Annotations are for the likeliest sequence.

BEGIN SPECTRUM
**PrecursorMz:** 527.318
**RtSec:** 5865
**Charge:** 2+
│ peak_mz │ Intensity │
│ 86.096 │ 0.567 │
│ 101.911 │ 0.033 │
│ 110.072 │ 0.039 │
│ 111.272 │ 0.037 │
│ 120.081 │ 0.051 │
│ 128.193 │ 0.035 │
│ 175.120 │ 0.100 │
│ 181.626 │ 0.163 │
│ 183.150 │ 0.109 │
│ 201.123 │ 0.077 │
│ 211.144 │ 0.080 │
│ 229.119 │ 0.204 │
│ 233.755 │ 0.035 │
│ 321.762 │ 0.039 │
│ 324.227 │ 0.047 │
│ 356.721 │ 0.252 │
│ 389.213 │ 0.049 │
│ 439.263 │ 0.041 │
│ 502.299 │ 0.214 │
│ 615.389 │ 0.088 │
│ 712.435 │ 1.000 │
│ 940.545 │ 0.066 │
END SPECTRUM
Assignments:
86.096  imm. L/I
175.120  y1
183.150  int IP-CO
201.123  a2
211.144  int IP
229.119  b2
324.227  int IPI
356.721  y6^2+
389.213  y3
439.263  b4
502.299  y4
615.389  y5
712.435  y6
940.545  y8
Proposed peptides:
* LDIPILVDR - almost certain
Molecular formula: C48H84N12O14 | Theoretical neutral mass: 1052.6230 Da | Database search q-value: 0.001 | Observed mass: 1052.621 Da

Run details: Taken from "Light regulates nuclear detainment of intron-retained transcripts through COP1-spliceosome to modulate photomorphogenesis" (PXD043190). Organism of origin: Arabidopsis thaliana. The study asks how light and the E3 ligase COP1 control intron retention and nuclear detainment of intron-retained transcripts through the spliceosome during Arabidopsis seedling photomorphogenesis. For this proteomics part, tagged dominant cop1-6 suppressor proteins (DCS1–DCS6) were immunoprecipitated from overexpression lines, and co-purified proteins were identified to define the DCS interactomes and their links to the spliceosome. The sample: genotype: DCS1 overexpression (YFP tag); treatment: immunoprecipitation bait DCS1 (YFP tag). Protein cleavage by trypsin. The instrument was Orbitrap Fusion, and the fragmentation method was HCD.